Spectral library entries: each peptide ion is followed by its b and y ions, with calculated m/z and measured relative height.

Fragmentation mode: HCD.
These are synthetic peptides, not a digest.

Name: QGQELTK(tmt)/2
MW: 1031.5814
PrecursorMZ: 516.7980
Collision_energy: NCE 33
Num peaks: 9
186.087 12 b2+
314.146 11 b3+
376.276 62 y1+
443.188 4 b4+
477.323 100 y2+
590.407 47 y3+
719.450 35 y4+
847.509 5 y5+
904.530 7 y6+

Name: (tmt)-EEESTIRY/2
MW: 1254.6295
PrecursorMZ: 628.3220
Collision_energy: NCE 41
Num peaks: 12
182.081 9 y1+
338.182 14 y2+
359.213 40 b1+
451.266 7 y3+
488.255 43 b2+
537.785 12 b7++
617.298 64 b3+
639.346 31 y5+
704.330 75 b4+
768.389 19 y6+
805.378 100 b5+
897.431 32 y7+

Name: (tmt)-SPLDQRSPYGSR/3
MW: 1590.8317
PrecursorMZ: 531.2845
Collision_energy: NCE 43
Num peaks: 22
175.119 27 y1+
262.151 3 y2+
290.148 8 y5++
317.202 43 b1+
319.172 12 y3+
333.664 2 y6++
411.714 3 y7++
414.255 3 b2+
463.766 7 b6++
475.744 100 y8++
482.236 12 y4+
507.283 4 b7++
527.339 18 b3+
533.257 1 y9++
579.289 32 y5+
637.341 2 b9++
638.326 8 y11++
642.366 60 b4+
665.851 3 b10++
666.321 29 y6+
709.367 3 b11++
770.425 3 b5+

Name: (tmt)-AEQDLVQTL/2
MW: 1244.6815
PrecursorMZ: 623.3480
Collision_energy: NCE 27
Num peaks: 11
132.102 8 y1+
233.150 43 y2+
361.208 16 y3+
430.250 2 b2+
460.277 2 y4+
558.308 15 b3+
673.335 36 b4+
786.419 75 b5+
885.488 100 b6+
1013.547 45 b7+
1114.594 1 b8+